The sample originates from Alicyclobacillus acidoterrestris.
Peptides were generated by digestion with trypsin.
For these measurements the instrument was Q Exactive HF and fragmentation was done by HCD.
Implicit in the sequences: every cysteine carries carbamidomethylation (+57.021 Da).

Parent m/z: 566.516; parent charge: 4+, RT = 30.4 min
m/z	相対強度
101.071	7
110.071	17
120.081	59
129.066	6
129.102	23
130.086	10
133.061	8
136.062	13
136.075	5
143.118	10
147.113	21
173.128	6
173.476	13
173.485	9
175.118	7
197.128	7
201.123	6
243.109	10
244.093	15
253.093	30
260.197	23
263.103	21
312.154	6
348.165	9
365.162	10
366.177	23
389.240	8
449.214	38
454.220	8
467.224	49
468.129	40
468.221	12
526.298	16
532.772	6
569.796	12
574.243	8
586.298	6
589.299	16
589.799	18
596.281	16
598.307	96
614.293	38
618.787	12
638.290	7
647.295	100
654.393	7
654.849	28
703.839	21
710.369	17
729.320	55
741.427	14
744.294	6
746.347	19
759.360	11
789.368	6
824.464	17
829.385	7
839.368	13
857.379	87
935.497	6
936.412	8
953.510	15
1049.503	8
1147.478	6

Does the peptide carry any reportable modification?
Yes, namely phosphorylation on T13.

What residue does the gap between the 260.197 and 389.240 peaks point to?
The distance between the peaks is 129.043, which fits the residue mass of glutamate (E), 129.043.

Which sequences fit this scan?
#1 HDITFDQIGGQET[Phospho]SKHELK (confidence 0.95)

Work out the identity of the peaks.
647.295 y_11++
598.307 y_11-H3PO4++
857.379 b_7+
120.081 Imm-F
729.320 b_6+
467.224 b_4+
614.293 b_5+
449.214 b_4-H2O+
253.093 b_2+
654.849 y_12-H3PO4++
260.197 y_2+
129.102 y_1-H2O+
366.177 b_3+
263.103 int(FD)
703.839 y_12++
147.113 y_1+
110.071 Imm-H
824.464 y_7-H3PO4+
596.281 b_5-H2O+
526.298 y_4+
244.093 int(DQ)
953.510 y_8-H3PO4+
741.427 y_6+
839.368 b_7-H2O+
569.796 y_10-H3PO4++
618.787 y_10++
759.360 y_13-NH3++
365.162 b_6++
243.109 int(GGQ)
130.086 y_1-NH3+
348.165 b_3-H2O+
389.240 y_3+
101.071 Imm-Q
829.385 a_7+
654.393 y_5+
638.290 y_11-H2O++
586.298 a_5+

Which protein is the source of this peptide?
AAA family ATPase (K1I37_11405, A0A9E6ZHH1), residues 59 to 77.

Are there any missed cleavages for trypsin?
1 left uncut: after K15.